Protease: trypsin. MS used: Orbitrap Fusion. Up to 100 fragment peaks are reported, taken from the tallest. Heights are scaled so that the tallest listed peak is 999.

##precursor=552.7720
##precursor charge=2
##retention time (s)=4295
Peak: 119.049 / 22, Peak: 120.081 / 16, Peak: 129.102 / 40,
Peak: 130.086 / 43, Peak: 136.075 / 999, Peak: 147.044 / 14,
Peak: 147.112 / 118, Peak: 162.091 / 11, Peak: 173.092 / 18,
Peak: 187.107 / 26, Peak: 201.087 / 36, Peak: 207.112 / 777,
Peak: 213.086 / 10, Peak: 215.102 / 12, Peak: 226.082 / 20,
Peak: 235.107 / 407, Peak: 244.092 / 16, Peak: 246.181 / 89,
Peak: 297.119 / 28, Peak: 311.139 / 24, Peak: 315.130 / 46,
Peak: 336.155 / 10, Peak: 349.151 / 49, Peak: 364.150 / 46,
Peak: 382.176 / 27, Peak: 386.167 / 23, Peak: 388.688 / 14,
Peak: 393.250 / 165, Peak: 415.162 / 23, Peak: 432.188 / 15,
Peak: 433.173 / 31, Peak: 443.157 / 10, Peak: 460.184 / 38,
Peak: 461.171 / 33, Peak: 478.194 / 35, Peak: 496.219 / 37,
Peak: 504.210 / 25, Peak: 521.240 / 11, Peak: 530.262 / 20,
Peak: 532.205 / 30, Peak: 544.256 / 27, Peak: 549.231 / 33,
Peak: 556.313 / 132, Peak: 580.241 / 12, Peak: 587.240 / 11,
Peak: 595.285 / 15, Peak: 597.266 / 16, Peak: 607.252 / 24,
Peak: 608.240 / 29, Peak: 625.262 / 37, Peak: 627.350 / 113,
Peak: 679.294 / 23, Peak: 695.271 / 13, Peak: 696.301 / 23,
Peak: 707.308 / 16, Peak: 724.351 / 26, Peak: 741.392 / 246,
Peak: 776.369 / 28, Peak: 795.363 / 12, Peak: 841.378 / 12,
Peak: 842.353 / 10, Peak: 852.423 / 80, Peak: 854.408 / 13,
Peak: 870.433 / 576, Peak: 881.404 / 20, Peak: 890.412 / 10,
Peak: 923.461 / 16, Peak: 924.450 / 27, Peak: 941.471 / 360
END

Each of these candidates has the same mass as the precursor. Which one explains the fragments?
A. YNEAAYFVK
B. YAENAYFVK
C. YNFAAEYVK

B = YAENAYFVK. b and y ions with a match: 8 for A, 12 for B and 5 for C.

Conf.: 99%
Annotated peaks: 147.112 -> y1 +K; 246.181 -> y2 +V; 393.250 -> y3 +F; 556.313 -> y4 +Y; 627.350 -> y5 +A; 741.392 -> y6 +N; 870.433 -> y7 +E; 941.471 -> y8 +A; 235.107 -> b2 +YA; 364.150 -> b3 +E; 478.194 -> b4 +N; 549.231 -> b5 +A; 129.102 -> y1-H2O; 130.086 -> y1-NH3; 852.423 -> y7-H2O; 923.461 -> y8-H2O; 924.450 -> y8-NH3; 460.184 -> b4-H2O; 461.171 -> b4-NH3; 532.205 -> b5-NH3; 695.271 -> b6-NH3; 207.112 -> a2; 336.155 -> a3; 544.256 -> precursor-NH3++; 173.092 -> int(AE-CO); 201.087 -> int(AE); 226.082 -> int(EN-H2O); 244.092 -> int(EN); 297.119 -> int(AEN-H2O); 311.139 -> int(YF); 315.130 -> int(AEN); 349.151 -> int(NAY); 382.176 -> int(AYF); 386.167 -> int(AENA); 496.219 -> int(NAYF); 120.081 -> imm(F); 136.075 -> imm(Y)